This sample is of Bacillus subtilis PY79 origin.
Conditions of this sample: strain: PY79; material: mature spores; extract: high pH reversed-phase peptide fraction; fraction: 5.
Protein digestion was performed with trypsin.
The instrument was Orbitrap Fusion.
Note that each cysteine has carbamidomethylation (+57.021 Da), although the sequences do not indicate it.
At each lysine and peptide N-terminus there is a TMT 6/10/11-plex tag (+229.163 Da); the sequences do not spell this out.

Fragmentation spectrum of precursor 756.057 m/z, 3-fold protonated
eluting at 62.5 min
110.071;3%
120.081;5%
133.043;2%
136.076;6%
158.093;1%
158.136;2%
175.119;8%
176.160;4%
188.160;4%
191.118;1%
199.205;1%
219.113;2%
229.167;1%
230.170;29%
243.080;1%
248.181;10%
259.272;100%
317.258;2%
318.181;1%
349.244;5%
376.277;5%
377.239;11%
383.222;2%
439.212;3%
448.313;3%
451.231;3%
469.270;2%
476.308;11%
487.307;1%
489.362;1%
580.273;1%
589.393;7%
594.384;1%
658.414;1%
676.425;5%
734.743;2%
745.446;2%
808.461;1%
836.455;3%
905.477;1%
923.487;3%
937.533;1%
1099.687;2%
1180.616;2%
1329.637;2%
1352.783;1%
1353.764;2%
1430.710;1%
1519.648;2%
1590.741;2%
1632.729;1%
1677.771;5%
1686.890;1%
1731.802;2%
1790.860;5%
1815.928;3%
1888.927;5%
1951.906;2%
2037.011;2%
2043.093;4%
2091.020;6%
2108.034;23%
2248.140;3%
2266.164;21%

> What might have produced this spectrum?
FVLSCSYNEKEFER
Assignment confidence: high

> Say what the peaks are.
y1 175.119
y3 451.231
y4 580.273
y5 937.533
y5^2 469.270
y7 1180.616
y9 1430.710
y10 1590.741
y11 1677.771
y12 1790.860
b1 377.239
b2 476.308
b3 589.393
b4 676.425
b5 836.455
b6 923.487
b9 1329.637
b10 1686.890
b11 1815.928
y1-NH3 158.093
b4-H2O 658.414
b6-H2O 905.477
a1 349.244
a2 448.313
a5 808.461
p 2266.164
imm(F) 120.081
imm(C(cam)) 133.043
imm(Y) 136.076
whole tag 230.170

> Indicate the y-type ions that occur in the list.
y1, y3, y4, y5, y7, y9, y10, y11 and y12.

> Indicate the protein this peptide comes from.
Surfactin synthase subunit 2 (srfAB, Q04747), residues 3514 to 3527.

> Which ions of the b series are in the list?
b1, b2, b3, b4, b5, b6, b9, b10 and b11.